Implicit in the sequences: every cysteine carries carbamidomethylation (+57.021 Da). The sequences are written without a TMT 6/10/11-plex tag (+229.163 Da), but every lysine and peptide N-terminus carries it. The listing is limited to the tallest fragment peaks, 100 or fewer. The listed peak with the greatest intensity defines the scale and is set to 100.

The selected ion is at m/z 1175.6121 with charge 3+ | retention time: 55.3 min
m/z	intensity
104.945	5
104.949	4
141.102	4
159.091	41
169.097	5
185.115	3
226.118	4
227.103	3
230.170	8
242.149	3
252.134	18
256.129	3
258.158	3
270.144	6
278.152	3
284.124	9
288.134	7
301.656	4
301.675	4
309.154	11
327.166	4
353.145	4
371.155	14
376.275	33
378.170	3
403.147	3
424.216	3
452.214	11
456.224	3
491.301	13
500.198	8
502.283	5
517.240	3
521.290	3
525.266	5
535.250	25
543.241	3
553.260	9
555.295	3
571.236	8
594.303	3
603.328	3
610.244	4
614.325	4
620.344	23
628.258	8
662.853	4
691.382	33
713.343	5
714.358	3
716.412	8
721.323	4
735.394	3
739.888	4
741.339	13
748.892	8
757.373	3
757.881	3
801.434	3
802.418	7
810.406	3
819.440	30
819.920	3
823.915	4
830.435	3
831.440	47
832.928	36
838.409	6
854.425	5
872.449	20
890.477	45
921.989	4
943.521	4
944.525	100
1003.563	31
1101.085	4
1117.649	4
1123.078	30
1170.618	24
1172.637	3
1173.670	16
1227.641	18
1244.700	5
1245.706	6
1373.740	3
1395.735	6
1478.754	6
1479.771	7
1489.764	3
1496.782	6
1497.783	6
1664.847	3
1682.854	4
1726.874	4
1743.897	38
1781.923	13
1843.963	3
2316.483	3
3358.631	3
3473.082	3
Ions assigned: 376.275 is y1 +K | 491.301 is y2 +D | 620.344 is y3 +E | 691.382 is y4 +A | 819.440 is y5 +Q | 890.477 is y6 +A | 1003.563 is y7 +L | 1173.670 is y9 +GL | 1244.700 is y10 +A | 1373.740 is y11 +E | 1743.897 is y15 | 872.449 is y15^2+ | 921.989 is y16^2+ +V | 502.283 is b3 +TGN | 603.328 is b4 +T | 716.412 is b5 +L | 831.440 is b6 +D | 944.525 is b7 +L | 1170.618 is b9 +PE | 1227.641 is b10 +G | 1395.735 is b12 +PA | 1496.782 is b13 +T | 1682.854 is b14 +W | 1781.923 is b15 +V | 301.675 is y3-H2O^2+ | 801.434 is y5-H2O | 802.418 is y5-NH3 | 1726.874 is y15-NH3 | 1478.754 is b13-H2O | 1664.847 is b14-H2O | 141.102 is int PA-CO | 169.097 is int PA | 226.118 is int GPA | 227.103 is int PE | 242.149 is int AGL | 252.134 is int PAT-H2O | 256.129 is int PAS | 270.144 is int PAT | 284.124 is int PEG | 288.134 is int TW | 327.166 is int GPAT | 371.155 is int PASD | 403.147 is int ASDE | 452.214 is int PEGPA | 456.224 is int PATW | 500.198 is int PASDE | 553.260 is int PEGPAT | 555.295 is int PATWV | 571.236 is int PASDEA | 159.091 is imm(W) | 230.170 is intact tag | 1245.706 is y10 M+1 | 1497.783 is b13 M+1
First choice: TGNTLDLPEGPATWVPASDEAGLLAQAEDK
ID confidence: 0.99
Mods: only the fixed ones; Formula: C149[13C]8H248N36[15N]2O53; Calculated mass: 3523.8088 Da; Matched intensity: 73%; Bond coverage: 21 of 29; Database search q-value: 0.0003; Cleavage: one end was not made by the enzyme; Stretches of unproven order: T1-N3, P8-E9, P11-A12, P16-D19, G22-L23

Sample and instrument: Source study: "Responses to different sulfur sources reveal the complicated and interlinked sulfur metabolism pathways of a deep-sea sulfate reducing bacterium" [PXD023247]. Sample source (organism): Oceanidesulfovibrio marinus. Sample details: run type: fraction series; strain: CS1; material: cells. Proteolysis: trypsin. Fragmentation: HCD; instrument: Q Exactive Plus.